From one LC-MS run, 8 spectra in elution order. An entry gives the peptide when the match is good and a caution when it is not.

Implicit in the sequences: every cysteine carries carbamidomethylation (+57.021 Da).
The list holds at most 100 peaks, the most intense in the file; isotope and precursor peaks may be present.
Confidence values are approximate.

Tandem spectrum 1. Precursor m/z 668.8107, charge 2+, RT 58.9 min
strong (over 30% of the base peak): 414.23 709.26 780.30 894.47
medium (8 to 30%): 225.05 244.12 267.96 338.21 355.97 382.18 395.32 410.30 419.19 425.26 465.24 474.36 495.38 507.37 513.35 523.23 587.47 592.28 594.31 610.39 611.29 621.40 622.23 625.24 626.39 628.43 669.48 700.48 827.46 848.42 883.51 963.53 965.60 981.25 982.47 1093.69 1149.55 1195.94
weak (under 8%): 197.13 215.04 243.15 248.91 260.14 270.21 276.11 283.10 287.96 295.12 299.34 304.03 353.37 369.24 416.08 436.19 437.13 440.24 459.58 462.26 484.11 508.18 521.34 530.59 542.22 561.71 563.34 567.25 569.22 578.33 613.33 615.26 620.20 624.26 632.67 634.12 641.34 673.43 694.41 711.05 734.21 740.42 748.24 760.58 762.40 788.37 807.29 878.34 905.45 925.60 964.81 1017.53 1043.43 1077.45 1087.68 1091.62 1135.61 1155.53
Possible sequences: no reliable match

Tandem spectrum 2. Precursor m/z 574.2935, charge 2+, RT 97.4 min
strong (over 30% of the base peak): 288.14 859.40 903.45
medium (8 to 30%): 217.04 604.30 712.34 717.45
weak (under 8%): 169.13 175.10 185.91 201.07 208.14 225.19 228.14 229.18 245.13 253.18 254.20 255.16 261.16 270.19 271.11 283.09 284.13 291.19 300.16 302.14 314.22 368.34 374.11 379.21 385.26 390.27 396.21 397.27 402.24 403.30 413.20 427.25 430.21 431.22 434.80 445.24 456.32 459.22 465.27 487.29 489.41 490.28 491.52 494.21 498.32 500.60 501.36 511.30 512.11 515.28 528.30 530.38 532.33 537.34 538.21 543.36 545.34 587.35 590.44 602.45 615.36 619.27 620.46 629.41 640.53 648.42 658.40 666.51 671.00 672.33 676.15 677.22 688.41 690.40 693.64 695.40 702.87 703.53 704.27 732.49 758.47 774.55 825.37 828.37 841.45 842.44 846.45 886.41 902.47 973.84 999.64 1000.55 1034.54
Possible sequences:
  FPGQ(+0.98)LNSDLR - 0.98
Mass error: +4.8 ppm; Intensity explained: 52%; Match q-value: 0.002
Assigned peaks: 175.10 y1 +R, 288.14 y2 +L, 403.30 y3 +D, 490.28 y4 +S, 604.30 y5 +N, 717.45 y6 +L, 846.45 y7 +Q(+0.98), 903.45 y8 +G, 245.13 b2 +FP, 302.14 b3 +G, 431.22 b4 +Q(+0.98), 658.40 b6 +LN, 271.11 y2-NH3, 284.13 b3-H2O, 413.20 b4-H2O, 842.44 b8-H2O, 217.04 a2

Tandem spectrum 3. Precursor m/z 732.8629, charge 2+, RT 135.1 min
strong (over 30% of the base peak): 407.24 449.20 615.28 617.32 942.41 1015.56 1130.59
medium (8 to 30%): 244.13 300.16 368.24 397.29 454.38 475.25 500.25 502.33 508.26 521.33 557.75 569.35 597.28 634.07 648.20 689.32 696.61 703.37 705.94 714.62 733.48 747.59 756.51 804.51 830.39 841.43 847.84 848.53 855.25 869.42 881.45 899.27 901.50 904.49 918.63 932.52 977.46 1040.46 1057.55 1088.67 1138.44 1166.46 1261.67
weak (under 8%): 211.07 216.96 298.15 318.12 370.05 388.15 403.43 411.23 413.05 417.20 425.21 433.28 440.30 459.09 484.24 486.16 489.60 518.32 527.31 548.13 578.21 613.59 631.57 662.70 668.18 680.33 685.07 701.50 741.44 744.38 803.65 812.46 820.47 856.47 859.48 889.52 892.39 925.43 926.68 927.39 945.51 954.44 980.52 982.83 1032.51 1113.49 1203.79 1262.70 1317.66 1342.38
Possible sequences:
  AMMDPNGILNPYK as its M+1 isotope - 0.99
Intensity explained: 39%; Organism: Leishmania donovani
Assigned peaks: 407.24 y3 +PYK, 521.33 y4 +N, 747.59 y6 +IL, 804.51 y7 +G, 918.63 y8 +N, 1015.56 y9 +P, 508.26 y9^2, 1130.59 y10 +D, 1261.67 y11 +M, 449.20 b4, 830.39 b8, 1057.55 b10 +LN, 1317.66 b12 +PY, 617.32 y5-NH3, 901.50 y8-NH3, 1113.49 y10-NH3, 812.46 b8-H2O, 925.43 b9-H2O, 1040.46 b10-NH3, 518.32 a5, 689.32 a7, 1262.70 y11 M+1

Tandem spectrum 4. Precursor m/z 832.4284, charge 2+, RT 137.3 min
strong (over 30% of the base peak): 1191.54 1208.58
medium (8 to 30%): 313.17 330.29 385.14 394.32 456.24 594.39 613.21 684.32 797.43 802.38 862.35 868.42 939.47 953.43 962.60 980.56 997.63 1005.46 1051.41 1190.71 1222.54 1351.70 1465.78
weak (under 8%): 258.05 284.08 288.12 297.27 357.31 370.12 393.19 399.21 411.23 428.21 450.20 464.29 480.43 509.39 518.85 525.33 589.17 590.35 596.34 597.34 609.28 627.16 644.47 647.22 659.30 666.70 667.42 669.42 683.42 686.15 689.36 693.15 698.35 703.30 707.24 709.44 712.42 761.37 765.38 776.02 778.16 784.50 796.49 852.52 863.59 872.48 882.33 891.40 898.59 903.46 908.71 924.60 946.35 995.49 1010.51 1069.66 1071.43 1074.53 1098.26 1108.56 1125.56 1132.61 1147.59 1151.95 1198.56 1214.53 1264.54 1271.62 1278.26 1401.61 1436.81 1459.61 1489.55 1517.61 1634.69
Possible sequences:
  VVNE(+14.02)PTAAALAYGMDK - 0.90
Mass error: +8.1 ppm; Intensity explained: 43%; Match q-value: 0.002
Assigned peaks: 393.19 y3 +MDK, 450.20 y4 +G, 613.21 y5 +Y, 684.32 y6 +A, 797.43 y7 +L, 868.42 y8 +A, 939.47 y9 +A, 1010.51 y10 +A, 1208.58 y12 +PT, 1351.70 y13 +E(+14.02), 1465.78 y14 +N, 313.17 b3 +VVN, 456.24 b4 +E(+14.02), 796.49 b8, 980.56 b10 +AL, 1271.62 b13 +AYG, 1191.54 y12-NH3, 962.60 b10-H2O, 428.21 a4, 525.33 a5

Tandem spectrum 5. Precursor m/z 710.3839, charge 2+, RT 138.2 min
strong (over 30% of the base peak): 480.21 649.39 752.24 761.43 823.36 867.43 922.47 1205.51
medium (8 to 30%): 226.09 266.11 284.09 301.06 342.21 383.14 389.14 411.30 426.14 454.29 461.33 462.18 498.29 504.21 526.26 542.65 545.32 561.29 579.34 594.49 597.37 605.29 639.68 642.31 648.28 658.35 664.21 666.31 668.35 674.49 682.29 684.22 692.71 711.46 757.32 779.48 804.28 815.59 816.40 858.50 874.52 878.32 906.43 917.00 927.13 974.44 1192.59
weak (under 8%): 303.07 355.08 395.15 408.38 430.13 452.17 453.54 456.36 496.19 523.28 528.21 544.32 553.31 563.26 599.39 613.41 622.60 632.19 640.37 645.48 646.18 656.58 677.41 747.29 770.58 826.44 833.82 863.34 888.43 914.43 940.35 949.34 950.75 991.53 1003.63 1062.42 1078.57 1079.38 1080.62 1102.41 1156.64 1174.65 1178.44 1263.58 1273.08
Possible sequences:
  ITPSVVAFTDAE(+14.02)R - 0.85
Mass error: +8.9 ppm; Intensity explained: 37%; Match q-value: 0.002
Assigned peaks: 389.14 y3 +AE(+14.02)R, 504.21 y4 +D, 605.29 y5 +T, 752.24 y6 +F, 823.36 y7 +A, 922.47 y8 +V, 1205.51 y11 +PSV, 498.29 b5, 597.37 b6 +V, 668.35 b7 +A, 815.59 b8 +F, 480.21 b5-H2O, 579.34 b6-H2O, 284.09 a3, 640.37 a7

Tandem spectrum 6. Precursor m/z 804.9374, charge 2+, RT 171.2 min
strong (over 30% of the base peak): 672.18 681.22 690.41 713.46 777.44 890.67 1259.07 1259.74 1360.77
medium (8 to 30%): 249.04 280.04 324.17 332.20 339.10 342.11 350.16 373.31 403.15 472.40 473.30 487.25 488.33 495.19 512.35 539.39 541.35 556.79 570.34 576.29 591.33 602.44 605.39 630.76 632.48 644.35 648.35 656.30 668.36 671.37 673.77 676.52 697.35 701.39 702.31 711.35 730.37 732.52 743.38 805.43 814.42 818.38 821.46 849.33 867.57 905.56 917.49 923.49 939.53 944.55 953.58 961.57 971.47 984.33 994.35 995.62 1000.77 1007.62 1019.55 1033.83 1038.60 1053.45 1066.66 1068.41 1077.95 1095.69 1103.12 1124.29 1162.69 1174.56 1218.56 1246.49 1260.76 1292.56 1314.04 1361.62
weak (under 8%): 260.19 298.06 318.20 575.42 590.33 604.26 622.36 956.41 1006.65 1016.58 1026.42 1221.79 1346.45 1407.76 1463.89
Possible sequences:
  TFTPE(+14.02)EISSMVLLK - 0.60
  TFTPEE(+14.02)ISSMVLLK - 0.30
The peaks do not settle the modification site.
Assigned peaks, taking the likeliest candidate: 260.19 y2 +LK, 373.31 y3 +L, 472.40 y4 +V, 690.41 y6 +SM, 777.44 y7 +S, 890.67 y8 +I, 1019.55 y9 +E, 1162.69 y10 +E(+14.02), 1259.74 y11 +P, 1360.77 y12 +T, 681.22 y12^2, 249.04 b2 +TF, 350.16 b3 +T, 590.33 b5 +PE(+14.02), 1006.65 b9, 332.20 b3-H2O, 701.39 b6-H2O, 814.42 b7-H2O, 1218.56 b11-H2O, 1260.76 y11 M+1, 1361.62 y12 M+1

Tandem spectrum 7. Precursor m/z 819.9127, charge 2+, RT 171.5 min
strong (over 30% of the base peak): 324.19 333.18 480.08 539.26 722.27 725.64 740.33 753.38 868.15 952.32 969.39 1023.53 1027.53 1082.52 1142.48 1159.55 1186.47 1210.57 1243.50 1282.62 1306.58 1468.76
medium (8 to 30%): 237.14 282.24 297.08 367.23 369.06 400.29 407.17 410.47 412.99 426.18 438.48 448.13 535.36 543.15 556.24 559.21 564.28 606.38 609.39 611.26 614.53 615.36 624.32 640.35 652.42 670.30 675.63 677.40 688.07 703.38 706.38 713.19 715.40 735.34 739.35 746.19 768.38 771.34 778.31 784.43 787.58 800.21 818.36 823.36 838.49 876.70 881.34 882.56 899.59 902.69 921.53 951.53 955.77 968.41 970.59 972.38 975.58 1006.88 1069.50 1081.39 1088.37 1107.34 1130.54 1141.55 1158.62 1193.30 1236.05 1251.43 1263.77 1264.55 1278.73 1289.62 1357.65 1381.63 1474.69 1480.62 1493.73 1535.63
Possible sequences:
  GLSVAELTQQ(+0.98)MFDAK - 0.95
Mass error: +8.4 ppm; Intensity explained: 37%; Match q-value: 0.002
Assigned peaks: 333.18 y3 +DAK, 480.08 y4 +F, 611.26 y5 +M, 740.33 y6 +Q(+0.98), 969.39 y8 +TQ, 1082.52 y9 +L, 606.38 y10^2 +E, 1282.62 y11 +A, 1381.63 y12 +V, 1468.76 y13 +S, 670.30 b7, 771.34 b8 +T, 899.59 b9 +Q, 1159.55 b11 +Q(+0.98)M, 1306.58 b12 +F, 722.27 y6-H2O, 539.26 b6-H2O, 652.42 b7-H2O, 753.38 b8-H2O, 1141.55 b11-H2O, 1142.48 b11-NH3, 1289.62 b12-NH3, 1474.69 b14-H2O, 400.29 a5

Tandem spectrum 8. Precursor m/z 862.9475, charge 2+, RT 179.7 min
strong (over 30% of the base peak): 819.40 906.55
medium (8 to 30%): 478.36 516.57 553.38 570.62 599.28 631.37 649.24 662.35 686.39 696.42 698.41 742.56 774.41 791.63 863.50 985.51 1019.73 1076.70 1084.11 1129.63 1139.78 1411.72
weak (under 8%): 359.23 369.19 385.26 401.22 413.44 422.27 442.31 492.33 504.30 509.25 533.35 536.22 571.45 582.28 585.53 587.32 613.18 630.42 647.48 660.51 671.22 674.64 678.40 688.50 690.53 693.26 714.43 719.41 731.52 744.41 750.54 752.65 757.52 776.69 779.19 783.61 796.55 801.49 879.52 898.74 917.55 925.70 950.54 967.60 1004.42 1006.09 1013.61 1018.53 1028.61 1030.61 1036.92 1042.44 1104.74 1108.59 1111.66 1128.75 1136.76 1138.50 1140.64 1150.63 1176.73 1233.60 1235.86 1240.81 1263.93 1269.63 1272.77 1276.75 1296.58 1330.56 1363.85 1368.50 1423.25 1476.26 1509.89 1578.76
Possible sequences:
  DFADSLGIPFLE(+14.02)TSAK - 0.85
Mass error: +7.9 ppm; Intensity explained: 34%; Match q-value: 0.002
Assigned peaks: 662.35 y6, 906.55 y8 +PF, 1019.73 y9 +I, 1076.70 y10 +G, 1276.75 y12 +SL, 696.42 y13^2 +D, 536.22 b5, 649.24 b6 +L, 819.40 b8 +GI, 1176.73 b11 +PFL, 1578.76 b15, 631.37 b6-H2O, 801.49 b8-H2O, 678.40 a7

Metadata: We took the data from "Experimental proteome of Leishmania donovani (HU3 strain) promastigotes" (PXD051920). Source organism: Leishmania donovani. Sample conditions: strain: HU3; material: promastigote cells; time: mid-logarithmic growth phase; medium: RPMI with 10% fetal bovine serum and hemin. Protease used: trypsin. The data come from LTQ Orbitrap Velos. Fragment tolerance: 0.5 m/z.